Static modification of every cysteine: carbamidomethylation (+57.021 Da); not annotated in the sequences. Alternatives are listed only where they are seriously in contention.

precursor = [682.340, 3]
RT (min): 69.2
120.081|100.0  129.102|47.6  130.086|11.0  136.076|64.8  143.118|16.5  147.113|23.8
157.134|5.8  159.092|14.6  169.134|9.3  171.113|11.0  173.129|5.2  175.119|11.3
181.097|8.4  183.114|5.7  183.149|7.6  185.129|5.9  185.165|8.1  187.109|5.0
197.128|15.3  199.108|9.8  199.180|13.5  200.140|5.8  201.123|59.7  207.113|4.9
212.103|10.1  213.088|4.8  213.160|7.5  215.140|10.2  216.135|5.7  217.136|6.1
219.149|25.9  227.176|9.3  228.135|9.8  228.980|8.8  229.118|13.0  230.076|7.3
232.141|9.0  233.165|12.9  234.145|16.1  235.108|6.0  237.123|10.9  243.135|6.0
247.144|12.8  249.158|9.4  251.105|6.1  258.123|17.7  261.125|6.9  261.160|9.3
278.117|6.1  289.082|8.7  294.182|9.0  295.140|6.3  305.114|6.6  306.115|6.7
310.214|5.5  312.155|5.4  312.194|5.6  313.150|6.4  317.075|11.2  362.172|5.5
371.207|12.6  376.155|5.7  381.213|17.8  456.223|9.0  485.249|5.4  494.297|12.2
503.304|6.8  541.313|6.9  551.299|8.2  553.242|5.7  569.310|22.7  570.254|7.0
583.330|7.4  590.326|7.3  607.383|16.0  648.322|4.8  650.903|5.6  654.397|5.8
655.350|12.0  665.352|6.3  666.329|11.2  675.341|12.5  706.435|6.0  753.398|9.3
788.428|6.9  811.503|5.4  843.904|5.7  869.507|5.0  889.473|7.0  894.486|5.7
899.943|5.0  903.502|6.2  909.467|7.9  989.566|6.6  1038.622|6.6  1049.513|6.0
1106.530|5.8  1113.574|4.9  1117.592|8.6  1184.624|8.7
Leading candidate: DLM(+15.99)EEVKAEDYVILFSK (99%)
Formula: C92H145N19O31S; Monoisotopic mass: 2044.0075 Da; Matched intensity: 38%; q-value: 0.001; Neutral mass: 2043.998 Da
Marked peaks: 147.113 y1, 234.145 y2, 381.213 y3, 494.297 y4, 607.383 y5, 869.507 y7, 1113.574 y9, 1184.624 y10, 229.118 b2, 376.155 b3, 129.102 y1-18, 130.086 y1-17, 216.135 y2-18, 899.943 y15-18(2+), 312.155 b3-64, 201.123 a2, 120.081 F immonium, 136.076 Y immonium

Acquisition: Sample conditions: organism: Metallosphaera javensis; material: whole cells; treatment: none (host monoculture). Digestion was done with trypsin. Setup: Orbitrap Exploris 480, HCD.